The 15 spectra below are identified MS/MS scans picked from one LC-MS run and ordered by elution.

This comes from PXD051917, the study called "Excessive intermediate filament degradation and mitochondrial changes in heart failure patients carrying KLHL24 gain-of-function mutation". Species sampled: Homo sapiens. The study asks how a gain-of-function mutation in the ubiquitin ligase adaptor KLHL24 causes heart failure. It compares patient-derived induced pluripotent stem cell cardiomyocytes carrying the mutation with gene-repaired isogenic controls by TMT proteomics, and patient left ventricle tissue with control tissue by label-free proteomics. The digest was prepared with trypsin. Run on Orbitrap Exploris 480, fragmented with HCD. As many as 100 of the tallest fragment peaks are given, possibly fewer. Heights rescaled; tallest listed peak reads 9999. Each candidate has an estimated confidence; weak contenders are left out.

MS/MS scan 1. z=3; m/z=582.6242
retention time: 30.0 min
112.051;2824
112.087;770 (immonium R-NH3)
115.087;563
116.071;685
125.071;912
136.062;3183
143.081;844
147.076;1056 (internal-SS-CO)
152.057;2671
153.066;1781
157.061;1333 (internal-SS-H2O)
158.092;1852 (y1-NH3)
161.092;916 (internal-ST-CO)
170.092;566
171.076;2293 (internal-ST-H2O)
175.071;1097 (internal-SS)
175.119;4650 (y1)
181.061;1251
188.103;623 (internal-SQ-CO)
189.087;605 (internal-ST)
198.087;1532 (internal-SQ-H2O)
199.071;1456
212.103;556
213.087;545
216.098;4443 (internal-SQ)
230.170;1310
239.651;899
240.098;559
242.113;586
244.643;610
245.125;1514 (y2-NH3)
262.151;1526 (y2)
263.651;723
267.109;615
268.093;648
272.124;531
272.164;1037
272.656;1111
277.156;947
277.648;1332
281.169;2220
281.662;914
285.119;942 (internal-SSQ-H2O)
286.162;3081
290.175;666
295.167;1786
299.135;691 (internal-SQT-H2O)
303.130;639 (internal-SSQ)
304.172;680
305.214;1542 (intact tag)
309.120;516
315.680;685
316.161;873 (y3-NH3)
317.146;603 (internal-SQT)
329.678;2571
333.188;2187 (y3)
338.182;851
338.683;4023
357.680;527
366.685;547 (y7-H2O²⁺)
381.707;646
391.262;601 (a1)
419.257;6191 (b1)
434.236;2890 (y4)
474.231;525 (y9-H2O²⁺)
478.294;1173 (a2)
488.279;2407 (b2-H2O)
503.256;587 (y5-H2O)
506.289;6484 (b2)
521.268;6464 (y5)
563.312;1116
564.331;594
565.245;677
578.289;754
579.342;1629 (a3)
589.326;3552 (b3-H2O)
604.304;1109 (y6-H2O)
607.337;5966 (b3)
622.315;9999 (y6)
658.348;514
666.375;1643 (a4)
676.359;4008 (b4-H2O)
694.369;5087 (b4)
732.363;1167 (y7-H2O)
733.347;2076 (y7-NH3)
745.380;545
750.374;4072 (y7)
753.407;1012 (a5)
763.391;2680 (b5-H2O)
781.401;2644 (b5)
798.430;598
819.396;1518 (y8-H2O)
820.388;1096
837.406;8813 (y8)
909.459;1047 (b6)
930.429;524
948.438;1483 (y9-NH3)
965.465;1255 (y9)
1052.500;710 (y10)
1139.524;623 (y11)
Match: [+304.2071]-NSTSSQSQTSTASR (99%)
Share of listed intensity explained: 69%
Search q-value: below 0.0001
Organism: Homo sapiens
Order not fixed by the main ion series: none

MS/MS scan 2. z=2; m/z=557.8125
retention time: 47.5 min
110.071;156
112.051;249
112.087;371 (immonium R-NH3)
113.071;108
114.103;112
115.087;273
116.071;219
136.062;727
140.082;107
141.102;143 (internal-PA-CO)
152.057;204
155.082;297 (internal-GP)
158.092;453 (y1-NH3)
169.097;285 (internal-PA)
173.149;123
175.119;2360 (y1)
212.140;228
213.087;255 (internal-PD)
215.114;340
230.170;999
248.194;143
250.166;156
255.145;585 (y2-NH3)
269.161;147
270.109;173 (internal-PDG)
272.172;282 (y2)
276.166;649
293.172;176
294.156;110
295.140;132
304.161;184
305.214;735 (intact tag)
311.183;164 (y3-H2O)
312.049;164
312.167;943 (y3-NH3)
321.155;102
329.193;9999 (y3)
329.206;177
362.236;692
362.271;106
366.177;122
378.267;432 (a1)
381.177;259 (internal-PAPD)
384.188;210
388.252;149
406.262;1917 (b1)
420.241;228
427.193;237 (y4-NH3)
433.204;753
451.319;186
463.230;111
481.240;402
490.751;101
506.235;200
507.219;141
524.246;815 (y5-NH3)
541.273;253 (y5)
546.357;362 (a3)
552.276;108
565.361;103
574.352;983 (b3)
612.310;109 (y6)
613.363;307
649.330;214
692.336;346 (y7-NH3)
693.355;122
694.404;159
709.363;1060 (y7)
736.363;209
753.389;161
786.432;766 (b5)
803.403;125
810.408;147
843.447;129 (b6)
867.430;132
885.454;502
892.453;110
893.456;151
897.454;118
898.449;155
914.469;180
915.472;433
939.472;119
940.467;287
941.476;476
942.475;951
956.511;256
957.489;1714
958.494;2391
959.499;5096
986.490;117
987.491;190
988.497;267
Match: [+304.2071]-TPAPDGPR (99%)
Share of listed intensity explained: 50%
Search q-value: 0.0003
Organism: Homo sapiens
Order not fixed by the main ion series: P4-D5

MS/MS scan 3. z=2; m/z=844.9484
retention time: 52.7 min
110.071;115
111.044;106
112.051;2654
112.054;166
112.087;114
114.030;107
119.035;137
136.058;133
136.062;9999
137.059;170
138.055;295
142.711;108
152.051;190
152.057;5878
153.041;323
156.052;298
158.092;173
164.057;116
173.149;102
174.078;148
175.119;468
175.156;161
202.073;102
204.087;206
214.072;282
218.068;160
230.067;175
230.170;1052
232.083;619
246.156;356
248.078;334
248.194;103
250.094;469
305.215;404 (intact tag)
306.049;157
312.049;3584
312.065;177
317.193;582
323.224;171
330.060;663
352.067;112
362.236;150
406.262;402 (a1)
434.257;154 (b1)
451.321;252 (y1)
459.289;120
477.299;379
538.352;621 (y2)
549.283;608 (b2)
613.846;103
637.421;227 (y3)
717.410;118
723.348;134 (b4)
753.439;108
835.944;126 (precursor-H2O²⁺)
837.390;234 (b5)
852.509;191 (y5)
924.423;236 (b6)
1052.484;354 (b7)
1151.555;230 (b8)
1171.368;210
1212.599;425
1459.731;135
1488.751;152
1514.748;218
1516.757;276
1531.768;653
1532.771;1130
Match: [+304.2071]-EDSSNSQVSK[+304.2071] (90%)
Share of listed intensity explained: 11%
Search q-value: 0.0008
Organism: Homo sapiens
Order not fixed by the main ion series: none

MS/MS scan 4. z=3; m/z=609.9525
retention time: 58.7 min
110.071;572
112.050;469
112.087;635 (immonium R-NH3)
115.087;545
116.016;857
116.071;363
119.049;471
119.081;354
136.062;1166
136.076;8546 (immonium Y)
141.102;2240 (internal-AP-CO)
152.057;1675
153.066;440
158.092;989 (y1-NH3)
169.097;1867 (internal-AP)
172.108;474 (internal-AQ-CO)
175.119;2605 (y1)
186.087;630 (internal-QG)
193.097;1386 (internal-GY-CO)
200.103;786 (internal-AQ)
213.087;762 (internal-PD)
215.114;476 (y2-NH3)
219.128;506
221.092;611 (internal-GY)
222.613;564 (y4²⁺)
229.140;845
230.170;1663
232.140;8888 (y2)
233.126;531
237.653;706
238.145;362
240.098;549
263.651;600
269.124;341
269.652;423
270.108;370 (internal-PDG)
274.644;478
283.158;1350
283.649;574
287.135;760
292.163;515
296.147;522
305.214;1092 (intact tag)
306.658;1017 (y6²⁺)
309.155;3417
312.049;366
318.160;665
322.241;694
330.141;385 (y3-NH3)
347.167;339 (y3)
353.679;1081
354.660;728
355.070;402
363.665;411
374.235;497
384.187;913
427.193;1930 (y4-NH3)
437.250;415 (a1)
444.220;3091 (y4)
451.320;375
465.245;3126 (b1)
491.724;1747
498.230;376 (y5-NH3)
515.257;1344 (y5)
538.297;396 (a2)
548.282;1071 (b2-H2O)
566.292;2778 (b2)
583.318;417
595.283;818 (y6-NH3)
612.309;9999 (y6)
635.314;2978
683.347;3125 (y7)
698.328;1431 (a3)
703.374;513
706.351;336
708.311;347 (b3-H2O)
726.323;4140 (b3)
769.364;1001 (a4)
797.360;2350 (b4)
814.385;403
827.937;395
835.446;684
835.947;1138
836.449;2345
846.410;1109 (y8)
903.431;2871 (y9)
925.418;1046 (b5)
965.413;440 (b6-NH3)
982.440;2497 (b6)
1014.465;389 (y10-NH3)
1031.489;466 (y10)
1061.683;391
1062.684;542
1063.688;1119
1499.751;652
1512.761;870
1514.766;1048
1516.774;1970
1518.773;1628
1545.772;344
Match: [+304.2071]-C[+57.0215]TC[+57.0215]AQGYAPAPDGR (99%)
Share of listed intensity explained: 63%
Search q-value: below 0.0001
Organism: Homo sapiens
Order not fixed by the main ion series: none

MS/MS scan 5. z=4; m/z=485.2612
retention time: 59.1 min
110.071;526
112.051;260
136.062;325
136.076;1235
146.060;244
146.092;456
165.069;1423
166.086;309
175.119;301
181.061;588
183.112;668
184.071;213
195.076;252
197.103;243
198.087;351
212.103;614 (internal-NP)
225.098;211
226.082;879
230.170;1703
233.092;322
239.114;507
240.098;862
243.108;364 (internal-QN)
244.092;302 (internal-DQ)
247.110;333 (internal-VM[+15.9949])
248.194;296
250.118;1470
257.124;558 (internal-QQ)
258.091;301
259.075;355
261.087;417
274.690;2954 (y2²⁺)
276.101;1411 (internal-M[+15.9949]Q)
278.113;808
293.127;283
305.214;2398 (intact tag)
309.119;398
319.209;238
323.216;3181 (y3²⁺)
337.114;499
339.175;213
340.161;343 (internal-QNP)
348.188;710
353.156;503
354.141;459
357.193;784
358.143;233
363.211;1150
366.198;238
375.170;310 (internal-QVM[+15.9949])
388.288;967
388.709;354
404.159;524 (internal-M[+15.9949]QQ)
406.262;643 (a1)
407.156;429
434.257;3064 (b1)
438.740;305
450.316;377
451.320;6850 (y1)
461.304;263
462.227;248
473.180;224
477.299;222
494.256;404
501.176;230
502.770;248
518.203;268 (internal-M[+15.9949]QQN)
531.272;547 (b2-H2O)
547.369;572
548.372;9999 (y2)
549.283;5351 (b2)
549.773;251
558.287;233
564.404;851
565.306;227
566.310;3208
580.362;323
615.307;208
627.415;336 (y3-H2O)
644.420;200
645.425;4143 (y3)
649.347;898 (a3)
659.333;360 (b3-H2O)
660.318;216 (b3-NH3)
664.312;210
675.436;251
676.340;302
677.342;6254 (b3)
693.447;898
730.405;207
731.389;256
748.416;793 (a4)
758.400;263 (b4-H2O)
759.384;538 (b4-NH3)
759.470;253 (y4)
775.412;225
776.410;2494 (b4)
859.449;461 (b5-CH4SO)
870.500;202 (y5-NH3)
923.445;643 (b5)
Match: [+304.2071]-EDQVM[+15.9949]QQNPPK[+304.2071] (99%)
Share of listed intensity explained: 63%
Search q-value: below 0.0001
Organism: Homo sapiens
Order not fixed by the main ion series: none

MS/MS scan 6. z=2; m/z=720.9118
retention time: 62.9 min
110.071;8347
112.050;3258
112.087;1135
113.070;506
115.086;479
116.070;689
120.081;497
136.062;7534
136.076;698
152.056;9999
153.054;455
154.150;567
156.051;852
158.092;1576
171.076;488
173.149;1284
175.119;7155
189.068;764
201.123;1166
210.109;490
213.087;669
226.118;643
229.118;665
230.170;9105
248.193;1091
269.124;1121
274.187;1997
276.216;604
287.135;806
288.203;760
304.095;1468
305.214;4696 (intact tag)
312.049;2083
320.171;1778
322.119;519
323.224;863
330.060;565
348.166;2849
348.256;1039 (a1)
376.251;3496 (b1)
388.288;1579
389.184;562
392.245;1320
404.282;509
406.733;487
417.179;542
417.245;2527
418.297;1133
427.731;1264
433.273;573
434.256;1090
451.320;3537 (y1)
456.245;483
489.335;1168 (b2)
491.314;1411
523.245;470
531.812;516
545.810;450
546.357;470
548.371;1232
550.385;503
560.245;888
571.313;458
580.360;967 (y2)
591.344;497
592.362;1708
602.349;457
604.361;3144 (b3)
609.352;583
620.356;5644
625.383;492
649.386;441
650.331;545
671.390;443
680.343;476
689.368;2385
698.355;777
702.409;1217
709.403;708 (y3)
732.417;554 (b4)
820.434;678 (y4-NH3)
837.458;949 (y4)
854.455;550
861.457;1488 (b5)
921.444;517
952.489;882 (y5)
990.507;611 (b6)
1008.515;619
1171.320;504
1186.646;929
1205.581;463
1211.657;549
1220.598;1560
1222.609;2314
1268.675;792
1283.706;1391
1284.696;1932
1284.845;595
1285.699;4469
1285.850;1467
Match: [+304.2071]-AIDQEEK[+304.2071] (90%)
Share of listed intensity explained: 16%
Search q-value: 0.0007
Organism: Homo sapiens
Order not fixed by the main ion series: none

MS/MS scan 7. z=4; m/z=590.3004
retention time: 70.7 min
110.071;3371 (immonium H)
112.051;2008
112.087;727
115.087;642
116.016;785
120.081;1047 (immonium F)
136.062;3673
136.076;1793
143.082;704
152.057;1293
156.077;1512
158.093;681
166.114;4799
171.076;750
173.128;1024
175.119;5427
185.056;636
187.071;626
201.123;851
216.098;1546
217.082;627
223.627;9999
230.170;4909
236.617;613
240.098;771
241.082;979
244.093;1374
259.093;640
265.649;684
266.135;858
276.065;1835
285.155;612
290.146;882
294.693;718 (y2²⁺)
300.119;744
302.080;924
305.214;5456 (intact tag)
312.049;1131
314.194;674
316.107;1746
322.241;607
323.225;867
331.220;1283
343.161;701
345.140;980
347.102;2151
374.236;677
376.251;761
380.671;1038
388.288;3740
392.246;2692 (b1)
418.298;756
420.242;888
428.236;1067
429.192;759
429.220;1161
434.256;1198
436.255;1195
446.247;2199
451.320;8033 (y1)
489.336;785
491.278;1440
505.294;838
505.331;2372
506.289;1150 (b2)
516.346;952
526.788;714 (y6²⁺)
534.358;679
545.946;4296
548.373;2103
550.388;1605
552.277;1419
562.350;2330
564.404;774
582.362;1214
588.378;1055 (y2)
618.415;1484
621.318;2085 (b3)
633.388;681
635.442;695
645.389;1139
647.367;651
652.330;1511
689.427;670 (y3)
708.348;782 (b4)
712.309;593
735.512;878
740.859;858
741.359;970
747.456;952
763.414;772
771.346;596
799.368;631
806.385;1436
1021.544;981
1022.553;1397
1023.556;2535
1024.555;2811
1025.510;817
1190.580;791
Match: [+304.2071]-SNDSQQQDVSEFTHK[+304.2071] (90%)
Share of listed intensity explained: 18%
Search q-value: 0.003
Organism: Homo sapiens
Order not fixed by the main ion series: Q5-V9, S10-F12

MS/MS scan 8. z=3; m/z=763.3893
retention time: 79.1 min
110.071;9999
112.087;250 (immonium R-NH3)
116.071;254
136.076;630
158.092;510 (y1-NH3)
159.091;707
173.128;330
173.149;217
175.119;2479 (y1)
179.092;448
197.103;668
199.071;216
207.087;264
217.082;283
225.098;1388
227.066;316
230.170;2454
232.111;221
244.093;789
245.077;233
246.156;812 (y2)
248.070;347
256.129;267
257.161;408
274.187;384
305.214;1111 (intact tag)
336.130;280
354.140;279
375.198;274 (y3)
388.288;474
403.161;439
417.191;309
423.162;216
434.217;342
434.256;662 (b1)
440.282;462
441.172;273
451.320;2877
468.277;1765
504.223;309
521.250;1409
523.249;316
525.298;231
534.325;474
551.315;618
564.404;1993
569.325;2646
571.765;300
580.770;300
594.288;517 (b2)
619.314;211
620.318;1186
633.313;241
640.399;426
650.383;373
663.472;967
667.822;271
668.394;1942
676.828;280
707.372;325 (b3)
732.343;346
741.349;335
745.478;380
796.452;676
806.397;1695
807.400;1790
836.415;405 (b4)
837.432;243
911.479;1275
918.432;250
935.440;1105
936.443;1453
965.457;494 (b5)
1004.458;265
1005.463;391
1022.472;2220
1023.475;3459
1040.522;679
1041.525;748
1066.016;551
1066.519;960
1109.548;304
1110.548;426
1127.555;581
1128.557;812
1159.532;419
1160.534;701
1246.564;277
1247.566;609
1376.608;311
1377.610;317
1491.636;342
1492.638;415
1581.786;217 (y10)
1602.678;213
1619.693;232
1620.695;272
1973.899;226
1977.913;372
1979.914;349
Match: [+304.2071]-EC[+57.0215]IEELC[+57.0215]NK[+304.2071]EEAR (90%)
Share of listed intensity explained: 10%
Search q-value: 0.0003
Organism: Homo sapiens
Order not fixed by the main ion series: L6-E10
Probable co-eluting peptide: [+304.2071]-YTVQDESHSEWVSC[+57.0215]VR (3+, m/z 762.70): y2 274.187, y3 434.217, y4 521.250, b2 569.325, y5 620.318, b3 668.394, b4 796.452, y6 806.397, b5 911.479, y7 935.440, y8 1022.472, b6 1040.522, b7 1127.555, y9 1159.532, y10 1246.564

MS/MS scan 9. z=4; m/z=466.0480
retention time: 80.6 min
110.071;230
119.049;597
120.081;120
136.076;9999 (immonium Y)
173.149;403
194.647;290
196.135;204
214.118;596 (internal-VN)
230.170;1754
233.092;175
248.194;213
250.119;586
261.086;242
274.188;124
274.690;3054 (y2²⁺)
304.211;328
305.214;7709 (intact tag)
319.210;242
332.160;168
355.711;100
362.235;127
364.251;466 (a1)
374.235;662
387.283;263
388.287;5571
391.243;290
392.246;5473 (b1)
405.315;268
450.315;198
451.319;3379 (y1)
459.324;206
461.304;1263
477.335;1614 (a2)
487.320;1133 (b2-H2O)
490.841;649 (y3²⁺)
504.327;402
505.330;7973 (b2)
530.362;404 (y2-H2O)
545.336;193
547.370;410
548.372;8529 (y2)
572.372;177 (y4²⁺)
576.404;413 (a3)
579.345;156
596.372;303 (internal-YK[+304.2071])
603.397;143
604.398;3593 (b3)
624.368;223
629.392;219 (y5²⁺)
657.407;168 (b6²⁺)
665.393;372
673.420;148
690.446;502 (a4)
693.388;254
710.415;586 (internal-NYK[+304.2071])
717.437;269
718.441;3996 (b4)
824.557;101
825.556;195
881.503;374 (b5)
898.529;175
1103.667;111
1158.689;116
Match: [+304.2071]-SIVNYK[+304.2071]PK[+304.2071] (99%)
Share of listed intensity explained: 77%
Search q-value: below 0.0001
Organism: Homo sapiens
Order not fixed by the main ion series: none

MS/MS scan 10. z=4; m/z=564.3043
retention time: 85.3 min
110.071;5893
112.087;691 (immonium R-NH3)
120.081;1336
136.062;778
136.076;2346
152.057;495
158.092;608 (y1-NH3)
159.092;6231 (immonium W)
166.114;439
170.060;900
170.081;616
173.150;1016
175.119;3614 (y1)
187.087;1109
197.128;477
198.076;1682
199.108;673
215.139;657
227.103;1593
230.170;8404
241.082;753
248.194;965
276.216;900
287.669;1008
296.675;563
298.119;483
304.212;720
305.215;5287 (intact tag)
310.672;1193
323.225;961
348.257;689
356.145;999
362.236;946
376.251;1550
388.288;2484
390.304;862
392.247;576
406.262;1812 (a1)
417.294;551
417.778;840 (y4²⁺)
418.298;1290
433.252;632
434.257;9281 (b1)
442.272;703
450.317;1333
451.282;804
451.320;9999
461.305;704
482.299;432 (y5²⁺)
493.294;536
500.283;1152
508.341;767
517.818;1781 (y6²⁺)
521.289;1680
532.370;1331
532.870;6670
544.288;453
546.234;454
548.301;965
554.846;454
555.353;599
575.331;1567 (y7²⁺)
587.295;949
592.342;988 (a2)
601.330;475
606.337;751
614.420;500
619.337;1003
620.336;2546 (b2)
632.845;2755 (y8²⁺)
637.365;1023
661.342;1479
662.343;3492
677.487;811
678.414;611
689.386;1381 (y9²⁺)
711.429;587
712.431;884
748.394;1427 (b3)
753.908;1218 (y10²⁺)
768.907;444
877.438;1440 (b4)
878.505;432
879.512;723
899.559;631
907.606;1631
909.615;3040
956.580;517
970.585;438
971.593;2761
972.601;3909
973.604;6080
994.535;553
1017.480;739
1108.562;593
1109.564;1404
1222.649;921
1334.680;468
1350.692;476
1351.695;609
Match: [+304.2071]-EWQELDDAEK[+304.2071]VQR (99%)
Share of listed intensity explained: 28%
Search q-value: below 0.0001
Organism: Homo sapiens
Order not fixed by the main ion series: K10-Q12

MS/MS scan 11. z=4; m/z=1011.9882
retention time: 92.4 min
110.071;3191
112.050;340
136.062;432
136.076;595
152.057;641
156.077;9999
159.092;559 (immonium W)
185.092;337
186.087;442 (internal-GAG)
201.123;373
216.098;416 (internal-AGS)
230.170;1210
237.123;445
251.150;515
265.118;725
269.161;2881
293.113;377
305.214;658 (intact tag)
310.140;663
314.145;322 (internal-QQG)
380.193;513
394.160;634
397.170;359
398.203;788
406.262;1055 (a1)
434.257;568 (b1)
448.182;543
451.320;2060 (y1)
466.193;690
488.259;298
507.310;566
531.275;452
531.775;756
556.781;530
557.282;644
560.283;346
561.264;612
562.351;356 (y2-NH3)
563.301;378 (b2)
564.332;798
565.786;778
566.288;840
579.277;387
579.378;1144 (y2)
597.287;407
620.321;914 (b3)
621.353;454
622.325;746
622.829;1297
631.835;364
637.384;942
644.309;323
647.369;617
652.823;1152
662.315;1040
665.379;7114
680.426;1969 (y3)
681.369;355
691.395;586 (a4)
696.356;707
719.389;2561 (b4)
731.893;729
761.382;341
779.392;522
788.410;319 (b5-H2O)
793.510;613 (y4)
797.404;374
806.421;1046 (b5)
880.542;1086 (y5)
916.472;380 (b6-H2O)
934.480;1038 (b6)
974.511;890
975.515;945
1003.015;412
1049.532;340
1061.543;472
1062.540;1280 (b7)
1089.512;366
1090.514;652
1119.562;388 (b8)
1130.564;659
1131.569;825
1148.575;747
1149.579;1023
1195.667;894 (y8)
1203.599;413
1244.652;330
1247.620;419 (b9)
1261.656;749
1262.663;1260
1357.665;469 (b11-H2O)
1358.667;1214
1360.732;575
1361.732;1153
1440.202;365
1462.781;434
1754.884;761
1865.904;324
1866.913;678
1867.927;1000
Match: [+304.2071]-EEGVSQQGQGAGSAPSGSGSSWVQGDDPSMSLTQK[+304.2071] (90%)
Share of listed intensity explained: 25%
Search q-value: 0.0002
Organism: Homo sapiens
Order not fixed by the main ion series: G10-D27, P28-M30

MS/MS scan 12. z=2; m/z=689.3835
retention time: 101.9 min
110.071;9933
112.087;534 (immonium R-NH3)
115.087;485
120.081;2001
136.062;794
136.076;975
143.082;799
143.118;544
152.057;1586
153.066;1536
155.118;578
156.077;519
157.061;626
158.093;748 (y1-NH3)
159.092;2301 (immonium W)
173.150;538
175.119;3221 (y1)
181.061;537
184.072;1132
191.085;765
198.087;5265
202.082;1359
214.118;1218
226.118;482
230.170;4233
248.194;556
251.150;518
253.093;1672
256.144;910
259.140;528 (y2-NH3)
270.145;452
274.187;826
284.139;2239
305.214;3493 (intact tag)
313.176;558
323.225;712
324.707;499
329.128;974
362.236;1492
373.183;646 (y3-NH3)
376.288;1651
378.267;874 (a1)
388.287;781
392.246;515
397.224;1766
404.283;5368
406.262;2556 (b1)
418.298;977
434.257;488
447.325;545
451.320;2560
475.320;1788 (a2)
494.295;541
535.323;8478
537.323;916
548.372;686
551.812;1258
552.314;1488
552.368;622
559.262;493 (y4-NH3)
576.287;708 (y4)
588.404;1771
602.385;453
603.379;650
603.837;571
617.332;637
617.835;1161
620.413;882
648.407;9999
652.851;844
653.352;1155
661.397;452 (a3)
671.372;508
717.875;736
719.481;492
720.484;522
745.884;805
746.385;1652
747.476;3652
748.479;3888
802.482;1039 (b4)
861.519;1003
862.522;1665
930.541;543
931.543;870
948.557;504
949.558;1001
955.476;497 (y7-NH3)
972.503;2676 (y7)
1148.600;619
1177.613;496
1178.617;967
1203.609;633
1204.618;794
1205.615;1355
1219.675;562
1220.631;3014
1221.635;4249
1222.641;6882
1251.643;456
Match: [+304.2071]-TPWLWNTR (85%); or something unlisted (15%)
Share of listed intensity explained: 15%
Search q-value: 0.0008
Organism: Homo sapiens
Order not fixed by the main ion series: P2-L4, W5-T7

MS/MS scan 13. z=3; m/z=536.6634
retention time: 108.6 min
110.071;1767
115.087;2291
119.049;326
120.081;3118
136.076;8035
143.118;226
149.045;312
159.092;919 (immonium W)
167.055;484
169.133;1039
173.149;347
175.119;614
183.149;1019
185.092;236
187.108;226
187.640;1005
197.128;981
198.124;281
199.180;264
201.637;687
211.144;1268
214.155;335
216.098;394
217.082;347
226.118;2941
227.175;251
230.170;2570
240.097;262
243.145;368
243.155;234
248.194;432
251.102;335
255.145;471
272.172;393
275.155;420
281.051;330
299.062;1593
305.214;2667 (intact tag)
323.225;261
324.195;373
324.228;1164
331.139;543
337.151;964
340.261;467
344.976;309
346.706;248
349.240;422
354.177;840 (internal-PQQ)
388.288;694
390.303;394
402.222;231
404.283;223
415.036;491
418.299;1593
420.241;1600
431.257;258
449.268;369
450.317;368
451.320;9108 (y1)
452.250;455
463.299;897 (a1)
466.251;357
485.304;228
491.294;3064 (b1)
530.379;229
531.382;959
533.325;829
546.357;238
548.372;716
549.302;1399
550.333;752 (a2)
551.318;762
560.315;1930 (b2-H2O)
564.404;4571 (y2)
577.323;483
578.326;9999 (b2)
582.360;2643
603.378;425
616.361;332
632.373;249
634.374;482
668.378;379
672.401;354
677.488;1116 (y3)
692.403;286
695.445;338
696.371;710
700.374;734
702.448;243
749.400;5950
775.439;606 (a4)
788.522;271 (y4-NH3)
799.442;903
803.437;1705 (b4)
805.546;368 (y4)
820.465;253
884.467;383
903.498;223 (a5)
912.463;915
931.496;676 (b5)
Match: [+304.2071]-WSPQQLLK[+304.2071] (99%)
Share of listed intensity explained: 36%
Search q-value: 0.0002
Organism: Homo sapiens
Order not fixed by the main ion series: P3-Q4

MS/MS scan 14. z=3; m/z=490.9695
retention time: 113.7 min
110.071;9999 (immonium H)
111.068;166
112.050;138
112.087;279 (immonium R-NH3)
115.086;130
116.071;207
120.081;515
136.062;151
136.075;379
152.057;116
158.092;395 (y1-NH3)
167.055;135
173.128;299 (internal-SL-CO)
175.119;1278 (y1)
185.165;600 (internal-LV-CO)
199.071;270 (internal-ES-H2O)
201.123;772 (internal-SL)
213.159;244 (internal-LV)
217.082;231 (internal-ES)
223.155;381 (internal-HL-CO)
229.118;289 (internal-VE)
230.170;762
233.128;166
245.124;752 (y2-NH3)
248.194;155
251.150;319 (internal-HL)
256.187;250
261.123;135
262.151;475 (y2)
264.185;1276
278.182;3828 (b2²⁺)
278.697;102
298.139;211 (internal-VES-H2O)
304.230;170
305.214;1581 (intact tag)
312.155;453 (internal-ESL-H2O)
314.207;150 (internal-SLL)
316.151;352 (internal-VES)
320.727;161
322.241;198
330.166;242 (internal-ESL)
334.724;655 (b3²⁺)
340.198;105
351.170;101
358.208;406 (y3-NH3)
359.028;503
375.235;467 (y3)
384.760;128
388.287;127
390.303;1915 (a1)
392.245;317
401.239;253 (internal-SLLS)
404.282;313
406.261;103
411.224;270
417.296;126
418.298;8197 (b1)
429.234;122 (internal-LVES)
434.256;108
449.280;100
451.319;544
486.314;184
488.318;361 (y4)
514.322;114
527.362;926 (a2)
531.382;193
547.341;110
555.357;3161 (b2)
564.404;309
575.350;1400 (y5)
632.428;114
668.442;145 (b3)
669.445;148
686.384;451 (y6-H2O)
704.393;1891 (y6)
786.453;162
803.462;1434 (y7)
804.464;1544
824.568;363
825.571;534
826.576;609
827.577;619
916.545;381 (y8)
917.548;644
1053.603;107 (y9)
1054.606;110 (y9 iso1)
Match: [+304.2071]-LHLVESLLSR (99%)
Share of listed intensity explained: 77%
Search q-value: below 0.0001
Organism: Homo sapiens
Order not fixed by the main ion series: none

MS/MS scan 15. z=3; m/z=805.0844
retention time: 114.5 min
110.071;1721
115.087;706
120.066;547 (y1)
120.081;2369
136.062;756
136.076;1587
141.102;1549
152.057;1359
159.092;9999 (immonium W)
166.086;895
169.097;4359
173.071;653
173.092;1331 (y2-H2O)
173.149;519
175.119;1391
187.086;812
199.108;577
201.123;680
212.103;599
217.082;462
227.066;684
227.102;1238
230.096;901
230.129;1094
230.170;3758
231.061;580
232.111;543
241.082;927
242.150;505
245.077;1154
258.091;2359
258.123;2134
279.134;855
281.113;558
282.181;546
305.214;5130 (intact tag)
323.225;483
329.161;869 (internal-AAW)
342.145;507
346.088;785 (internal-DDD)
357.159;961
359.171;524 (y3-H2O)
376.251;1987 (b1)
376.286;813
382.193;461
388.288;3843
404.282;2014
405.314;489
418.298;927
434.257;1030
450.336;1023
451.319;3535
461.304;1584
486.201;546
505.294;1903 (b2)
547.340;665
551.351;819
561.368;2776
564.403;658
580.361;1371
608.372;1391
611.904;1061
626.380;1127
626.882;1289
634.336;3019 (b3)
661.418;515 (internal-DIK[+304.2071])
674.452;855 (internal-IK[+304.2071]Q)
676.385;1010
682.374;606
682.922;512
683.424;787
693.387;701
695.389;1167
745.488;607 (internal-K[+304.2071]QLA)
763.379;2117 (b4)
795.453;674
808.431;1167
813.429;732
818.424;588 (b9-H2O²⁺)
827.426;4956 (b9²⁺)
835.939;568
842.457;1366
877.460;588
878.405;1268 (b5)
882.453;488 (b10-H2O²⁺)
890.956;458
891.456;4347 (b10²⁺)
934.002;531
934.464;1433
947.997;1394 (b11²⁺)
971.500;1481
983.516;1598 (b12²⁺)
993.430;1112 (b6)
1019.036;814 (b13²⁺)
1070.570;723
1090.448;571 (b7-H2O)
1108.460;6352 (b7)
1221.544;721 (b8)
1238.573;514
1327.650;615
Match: [+304.2071]-AEEEDDDIK[+304.2071]QLAAWAT (99%)
Share of listed intensity explained: 39%
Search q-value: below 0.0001
Organism: Homo sapiens
Order not fixed by the main ion series: W14-A15